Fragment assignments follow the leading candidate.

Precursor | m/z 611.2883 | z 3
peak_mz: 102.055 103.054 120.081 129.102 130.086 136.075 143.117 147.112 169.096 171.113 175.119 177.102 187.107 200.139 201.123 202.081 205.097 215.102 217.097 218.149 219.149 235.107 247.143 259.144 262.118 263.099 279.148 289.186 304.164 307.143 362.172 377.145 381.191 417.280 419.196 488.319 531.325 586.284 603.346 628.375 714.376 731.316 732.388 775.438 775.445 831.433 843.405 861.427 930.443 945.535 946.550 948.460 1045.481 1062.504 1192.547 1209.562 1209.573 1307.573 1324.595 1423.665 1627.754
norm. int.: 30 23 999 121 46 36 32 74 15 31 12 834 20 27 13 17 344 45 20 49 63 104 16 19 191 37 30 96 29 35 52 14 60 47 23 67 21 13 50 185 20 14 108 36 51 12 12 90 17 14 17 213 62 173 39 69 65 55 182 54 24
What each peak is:
147.112	y1
218.149	y2
289.186	y3
417.280	y4
488.319	y5
603.346	y6
732.388	y7
861.427	y8
948.460	y9
1062.504	y10
1209.573	y11
1324.595	y12
1423.665	y13
1627.754	y15
205.097	b2
262.118	b3
129.102	y1-H2O
130.086	y1-NH3
200.139	y2-H2O
201.123	y2-NH3
714.376	y7-H2O
930.443	y9-H2O
1045.481	y10-NH3
1192.547	y11-NH3
1307.573	y12-NH3
177.102	a2
187.107	internal VD-CO
202.081	internal NS
215.102	internal VD
219.149	internal FV-CO
247.143	internal FV
304.164	internal GFV
362.172	internal FVD
377.145	internal DFN
102.055	E immonium
120.081	F immonium
Matches:
1. GFGFVDFNSEEDAKAAK, 99%
PTMs: none; Calculated monoisotopic mass: 1830.8424 Da; Error: +0.3 ppm; Explained intensity: 83%; Backbone bonds with an ion: 15 of 16; Source protein: Nucleolin (NCL, P19338); Position in protein: 611-627

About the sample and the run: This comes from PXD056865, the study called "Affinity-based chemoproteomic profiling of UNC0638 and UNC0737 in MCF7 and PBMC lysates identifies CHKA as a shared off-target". Biological source: Homo sapiens. Sample details: strain: peripheral blood mononuclear cells; material: whole cell lysate; extract: affinity pull-down on immobilised UNC0965 (biotinylated UNC0638). The protein sample was treated with trypsin for digestion. Acquired on Q Exactive. Peaks come from MaxQuant's processed lists, in which most multiply charged fragments are given as 1+.